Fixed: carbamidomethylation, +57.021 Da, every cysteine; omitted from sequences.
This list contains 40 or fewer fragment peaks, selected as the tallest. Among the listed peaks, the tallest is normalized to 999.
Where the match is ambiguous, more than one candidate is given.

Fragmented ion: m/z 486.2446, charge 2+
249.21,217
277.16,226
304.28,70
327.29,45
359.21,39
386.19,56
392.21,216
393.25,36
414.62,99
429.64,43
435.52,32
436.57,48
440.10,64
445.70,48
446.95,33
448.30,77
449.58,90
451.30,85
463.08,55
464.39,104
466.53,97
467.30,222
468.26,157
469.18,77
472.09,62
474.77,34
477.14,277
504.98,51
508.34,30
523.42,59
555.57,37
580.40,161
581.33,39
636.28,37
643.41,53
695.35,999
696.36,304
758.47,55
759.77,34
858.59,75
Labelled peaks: y2 +ER = 304.28, y3 +Y = 467.30, y4 +L = 580.40, y5 +D = 695.35, y6 +Y = 858.59, b2 +IY = 277.16, b3 +D = 392.21, a2 = 249.21, precursor-H2O²⁺ = 477.14, b3 iso1 = 393.25, y4 iso1 = 581.33, y5 iso1 = 696.36
Matches:
  IYDLYER | 0.99
Molecular formula: C45H66N10O14
Calculated mass: 970.4760 Da
Precursor error: -1.4 ppm
Bond coverage: 5 of 6
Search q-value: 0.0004
Source protein: Ribonuclease K (RNASEK, A0A8C0MX98)
Position in protein: 58-64
Precursor neutral mass: 970.475 Da
Residues the ladder does not order: E6-R7

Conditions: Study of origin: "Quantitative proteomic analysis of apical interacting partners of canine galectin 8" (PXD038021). Sampled organism(s): Canis lupus familiaris. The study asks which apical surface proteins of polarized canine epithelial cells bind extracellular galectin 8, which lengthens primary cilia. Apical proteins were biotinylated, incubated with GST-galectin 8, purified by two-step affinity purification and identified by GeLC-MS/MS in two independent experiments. Recorded for this sample: treatment: GST-galectin 8 pull-down; extract: apical biotinylation and two-step affinity purification. For digestion, trypsin was used. Instrument: LTQ Orbitrap Elite (fragmentation by CID). The fragment scans are low resolution (about ±0.5 m/z).